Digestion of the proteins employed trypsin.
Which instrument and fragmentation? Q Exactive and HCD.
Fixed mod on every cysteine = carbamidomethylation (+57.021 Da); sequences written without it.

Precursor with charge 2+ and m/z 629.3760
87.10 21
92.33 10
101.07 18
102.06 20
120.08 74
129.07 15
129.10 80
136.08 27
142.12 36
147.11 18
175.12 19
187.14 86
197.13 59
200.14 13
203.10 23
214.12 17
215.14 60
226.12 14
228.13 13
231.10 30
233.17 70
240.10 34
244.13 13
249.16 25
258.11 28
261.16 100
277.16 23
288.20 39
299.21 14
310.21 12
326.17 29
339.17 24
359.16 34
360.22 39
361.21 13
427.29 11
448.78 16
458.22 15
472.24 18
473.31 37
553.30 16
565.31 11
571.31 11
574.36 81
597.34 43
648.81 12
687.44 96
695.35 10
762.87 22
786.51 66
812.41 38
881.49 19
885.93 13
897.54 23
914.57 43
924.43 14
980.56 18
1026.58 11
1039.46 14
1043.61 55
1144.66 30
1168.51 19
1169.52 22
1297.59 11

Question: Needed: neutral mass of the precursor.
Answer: 1256.737 Da, which is the difference m/z − 1.00728 multiplied by 2.

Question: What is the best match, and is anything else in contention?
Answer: ITEQVLTLVNK - almost certain, 99%

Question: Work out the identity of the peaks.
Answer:
101.07,Q immonium
102.06,E immonium
129.10,y1-H2O
147.11,y1
187.14,a2
197.13,b2-H2O
200.14,QV-CO internal
203.10,TE-CO internal
214.12,VN internal
215.14,b2
228.13,QV internal
231.10,TE internal
240.10,EQ-H2O internal
244.13,y2-NH3
258.11,EQ internal
261.16,y2
326.17,b3-H2O
359.16,TEQ internal
360.22,y3
427.29,VLTL internal
448.78,y8-H2O++
458.22,TEQV internal
472.24,b4
473.31,y4
553.30,b5-H2O
571.31,b5
574.36,y5
687.44,y6
786.51,y7
897.54,y8-NH3
914.57,y8
980.56,b9-NH3
1026.58,y9-NH3
1043.61,y9
1144.66,y10

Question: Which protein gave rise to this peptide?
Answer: Dolichyl-diphosphooligosaccharide--protein glycosyltransferase subunit 1 (Rpn1, Q91YQ5), residues 479 to 489.

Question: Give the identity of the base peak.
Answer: m/z 261.16: y2, the last 2 residues (NK), charge 1+.

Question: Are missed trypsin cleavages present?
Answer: No missed cleavages.

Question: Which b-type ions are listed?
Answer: b2, b4 and b5.